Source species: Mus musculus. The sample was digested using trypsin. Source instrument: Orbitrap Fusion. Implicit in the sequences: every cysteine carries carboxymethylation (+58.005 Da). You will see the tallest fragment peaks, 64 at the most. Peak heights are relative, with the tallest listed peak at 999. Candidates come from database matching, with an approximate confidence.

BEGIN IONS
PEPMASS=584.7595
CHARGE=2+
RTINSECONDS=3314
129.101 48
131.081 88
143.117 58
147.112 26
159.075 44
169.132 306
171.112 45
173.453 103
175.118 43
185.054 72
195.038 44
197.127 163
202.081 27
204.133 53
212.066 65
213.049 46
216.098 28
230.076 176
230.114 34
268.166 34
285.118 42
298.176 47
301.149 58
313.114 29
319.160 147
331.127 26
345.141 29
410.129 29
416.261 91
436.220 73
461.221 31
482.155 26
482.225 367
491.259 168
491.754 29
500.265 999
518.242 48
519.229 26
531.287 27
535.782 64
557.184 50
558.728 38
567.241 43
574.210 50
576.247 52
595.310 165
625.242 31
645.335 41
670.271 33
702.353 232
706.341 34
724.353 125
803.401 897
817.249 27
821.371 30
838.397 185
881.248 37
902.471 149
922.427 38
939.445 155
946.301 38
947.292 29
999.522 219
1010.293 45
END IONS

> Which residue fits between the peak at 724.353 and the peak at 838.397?
The gap equals 114.044 and corresponds to asparagine (N), which has a residue mass of 114.043.

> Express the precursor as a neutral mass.
1167.504 Da, from (m/z − 1.00728) × 2.

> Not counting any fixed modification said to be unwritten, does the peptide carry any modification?
Yep: formylation on S8.

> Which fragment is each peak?
y4 at 482.225 | y7 at 838.397 | b2 at 230.076 | y5 at 595.310 | y8 at 939.445 | y3 at 319.160 | y6 at 724.353 | b2-H2O at 212.066 | y3-H2O at 301.149 | y2 at 204.133 | p-NH3 2+ at 576.247 | b5-NH3 at 557.184 | b5 at 574.210 | y9-H2O 2+ at 518.242 | y1-H2O at 129.101 | b2-NH3 at 213.049 | y8-NH3 at 922.427 | y6-H2O at 706.341 | b6-NH3 at 670.271 | y8-H2O 2+ at 461.221 | y7-NH3 at 821.371 | int. TNE at 345.141 | b3-H2O at 313.114 | a2 at 202.081 | b3 at 331.127 | y1 at 147.112

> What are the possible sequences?
DNTNEIYS[Formyl]GK (90%)

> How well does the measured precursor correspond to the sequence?
The error is 0.0 ppm relative to the theoretical m/z of 584.7595.